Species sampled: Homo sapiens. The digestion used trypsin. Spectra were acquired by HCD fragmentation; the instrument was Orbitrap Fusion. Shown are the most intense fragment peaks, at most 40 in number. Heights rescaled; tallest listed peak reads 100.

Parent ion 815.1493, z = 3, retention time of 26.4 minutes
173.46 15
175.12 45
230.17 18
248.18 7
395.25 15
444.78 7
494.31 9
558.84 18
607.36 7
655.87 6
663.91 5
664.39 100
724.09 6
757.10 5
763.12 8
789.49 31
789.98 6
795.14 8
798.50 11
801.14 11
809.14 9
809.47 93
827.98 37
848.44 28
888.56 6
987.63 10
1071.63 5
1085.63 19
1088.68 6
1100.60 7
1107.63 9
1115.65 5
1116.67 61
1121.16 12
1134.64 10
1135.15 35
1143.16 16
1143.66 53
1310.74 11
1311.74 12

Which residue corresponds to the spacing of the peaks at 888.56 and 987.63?
A difference of 99.07 is observed; it matches valine (V), residue mass 99.07.

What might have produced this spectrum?
[TMT6plex]-SK[TMT6plex]DVVEPLLRPQWYVR
How sure: 99%

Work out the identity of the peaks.
- y10^2, 664.39
- parent-NH3^3, 809.47
- b6, 1116.67
- y1, 175.12
- y13^2, 827.98
- b15^2, 1135.15
- b3, 789.49
- y6, 848.44
- b14^2, 1085.63
- b6^2, 558.84
- intact tag, 230.17
- b3^2, 395.25
- y10-NH3 13C, 1311.74
- b10^2, 798.50
- y10-NH3, 1310.74
- b5, 987.63
- b5^2, 494.31
- parent-H2O^3, 809.14
- y8-NH3, 1100.60
- b4^2, 444.78
- b7^2, 607.36
- b10-NH3^2, 789.98
- a6, 1088.68
- b4, 888.56
- y10-NH3^2, 655.87
- b8^2, 663.91

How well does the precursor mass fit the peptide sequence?
The calculated value is m/z 815.1457, and the resulting error is +4.4 ppm.

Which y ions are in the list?
y1, y6, y10 and y13.

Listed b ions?
b3, b4, b5, b6, b7, b8, b10, b14 and b15.

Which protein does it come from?
Valine--tRNA ligase (VARS1, P26640), residues 666 to 681.